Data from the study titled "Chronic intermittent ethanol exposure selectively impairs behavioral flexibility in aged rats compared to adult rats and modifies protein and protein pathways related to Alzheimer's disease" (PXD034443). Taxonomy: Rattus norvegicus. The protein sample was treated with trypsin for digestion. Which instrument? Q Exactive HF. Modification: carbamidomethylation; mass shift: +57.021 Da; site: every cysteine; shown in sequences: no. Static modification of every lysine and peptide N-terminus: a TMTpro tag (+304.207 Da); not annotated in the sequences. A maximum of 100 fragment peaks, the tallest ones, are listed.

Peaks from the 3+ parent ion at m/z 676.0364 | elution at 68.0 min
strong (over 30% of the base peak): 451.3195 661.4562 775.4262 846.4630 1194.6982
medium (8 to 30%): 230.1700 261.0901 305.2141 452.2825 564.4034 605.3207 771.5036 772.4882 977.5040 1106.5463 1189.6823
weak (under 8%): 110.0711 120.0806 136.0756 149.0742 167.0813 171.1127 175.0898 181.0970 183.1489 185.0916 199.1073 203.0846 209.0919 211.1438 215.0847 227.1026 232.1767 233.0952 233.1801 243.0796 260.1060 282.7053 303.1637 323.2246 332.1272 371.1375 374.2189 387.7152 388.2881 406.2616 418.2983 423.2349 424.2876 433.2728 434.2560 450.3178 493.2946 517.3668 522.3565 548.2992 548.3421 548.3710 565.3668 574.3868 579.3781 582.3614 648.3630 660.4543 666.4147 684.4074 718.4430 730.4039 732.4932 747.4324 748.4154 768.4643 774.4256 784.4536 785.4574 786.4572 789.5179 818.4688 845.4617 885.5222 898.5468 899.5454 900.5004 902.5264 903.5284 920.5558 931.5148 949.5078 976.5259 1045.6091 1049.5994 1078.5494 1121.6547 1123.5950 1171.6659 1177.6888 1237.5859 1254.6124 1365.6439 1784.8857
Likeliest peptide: QDGAVAMEMQPLK
How sure: near certain, 99%
Not ruled out: none
Elemental formula: C75[13C]14H150N18[15N]4O26S2; Theoretical neutral mass: 2025.0884 Da; Precursor mass error: -0.5 ppm; Bonds covered: 11 of 12; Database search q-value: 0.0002; Protein: Plasma membrane calcium-transporting ATPase 3 (Atp2b3, Q64568); Measured neutral mass: 2025.087 Da; Residues the ladder does not order: A4-V5
Explained peaks:
451.3195: y1
564.4034: y2
282.7053: y2^2+
661.4562: y3
789.5179: y4
920.5558: y5
1049.5994: y6
433.2728: b1
548.2992: b2
605.3207: b3
775.4262: b5
846.4630: b6
977.5040: b7
1106.5463: b8
1237.5859: b9
1365.6439: b10
771.5036: y4-H2O
772.4882: y4-NH3
903.5284: y5-NH3
747.4324: a5
818.4688: a6
949.5078: a7
1078.5494: a8
171.1127: internal AV
175.0898: internal AM-CO
183.1489: internal PL-CO
203.0846: internal AM
211.1438: internal PL
233.0952: internal ME-CO
243.0796: internal ME-H2O
260.1060: internal MQ
261.0901: internal ME
332.1272: internal AME
305.2141: tag ion